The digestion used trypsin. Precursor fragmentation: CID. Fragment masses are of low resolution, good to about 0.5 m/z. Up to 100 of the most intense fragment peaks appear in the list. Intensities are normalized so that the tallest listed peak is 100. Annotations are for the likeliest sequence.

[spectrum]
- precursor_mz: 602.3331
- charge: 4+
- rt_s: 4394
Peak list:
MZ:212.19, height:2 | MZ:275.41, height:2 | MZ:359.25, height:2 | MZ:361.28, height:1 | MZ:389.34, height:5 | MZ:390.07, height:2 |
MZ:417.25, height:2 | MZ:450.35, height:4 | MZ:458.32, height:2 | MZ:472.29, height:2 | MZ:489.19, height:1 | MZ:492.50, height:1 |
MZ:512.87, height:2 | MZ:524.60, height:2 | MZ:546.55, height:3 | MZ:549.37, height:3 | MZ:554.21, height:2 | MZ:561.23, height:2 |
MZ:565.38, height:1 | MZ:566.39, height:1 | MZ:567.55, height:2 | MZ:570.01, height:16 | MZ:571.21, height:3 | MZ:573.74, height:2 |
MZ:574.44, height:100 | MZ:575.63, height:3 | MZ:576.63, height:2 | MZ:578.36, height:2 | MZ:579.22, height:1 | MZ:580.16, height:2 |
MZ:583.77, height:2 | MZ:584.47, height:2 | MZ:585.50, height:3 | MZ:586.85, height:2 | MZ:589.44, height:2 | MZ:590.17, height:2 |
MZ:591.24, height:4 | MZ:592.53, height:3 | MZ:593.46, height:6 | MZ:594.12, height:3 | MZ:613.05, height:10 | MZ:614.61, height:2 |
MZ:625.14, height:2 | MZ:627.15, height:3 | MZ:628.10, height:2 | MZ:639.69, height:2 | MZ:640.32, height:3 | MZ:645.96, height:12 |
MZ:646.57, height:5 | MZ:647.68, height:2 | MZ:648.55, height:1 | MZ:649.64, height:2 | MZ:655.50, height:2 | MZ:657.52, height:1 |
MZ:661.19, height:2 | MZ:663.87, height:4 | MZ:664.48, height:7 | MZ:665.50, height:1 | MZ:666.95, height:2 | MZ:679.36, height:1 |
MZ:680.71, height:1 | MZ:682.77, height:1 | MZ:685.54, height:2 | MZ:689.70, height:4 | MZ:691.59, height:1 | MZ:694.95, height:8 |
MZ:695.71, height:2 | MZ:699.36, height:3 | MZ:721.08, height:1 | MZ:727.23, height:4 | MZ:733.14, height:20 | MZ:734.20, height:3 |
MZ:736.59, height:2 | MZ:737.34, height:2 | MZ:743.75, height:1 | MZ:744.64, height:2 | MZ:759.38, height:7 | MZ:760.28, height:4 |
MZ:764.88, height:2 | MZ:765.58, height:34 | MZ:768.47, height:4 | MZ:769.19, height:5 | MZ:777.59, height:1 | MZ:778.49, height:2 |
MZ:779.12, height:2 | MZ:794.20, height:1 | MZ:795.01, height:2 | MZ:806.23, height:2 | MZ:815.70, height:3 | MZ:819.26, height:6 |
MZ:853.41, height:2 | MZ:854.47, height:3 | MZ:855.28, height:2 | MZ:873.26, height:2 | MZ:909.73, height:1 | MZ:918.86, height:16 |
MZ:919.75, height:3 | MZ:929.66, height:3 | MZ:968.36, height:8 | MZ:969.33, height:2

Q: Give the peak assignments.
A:
450.35	y(3)+
549.37	y(4)+
570.01	y(15)+++
613.05	y(17)+++
645.96	y(18)+++
664.48	y(5)+
665.50	y(5)+ M+1
694.95	y(19)+++
699.36	b(7)+
733.14	y(12)++
768.47	y(13)++
918.86	y(17)++
968.36	y(18)++

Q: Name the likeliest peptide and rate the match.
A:
- IPNFVGAATASEKLTELDVFKR | 0.99

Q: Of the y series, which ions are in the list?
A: y3, y4, y5, y12, y13, y15, y17, y18 and y19.

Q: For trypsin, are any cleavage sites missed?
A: Total missed: 2 (after K13 and K21).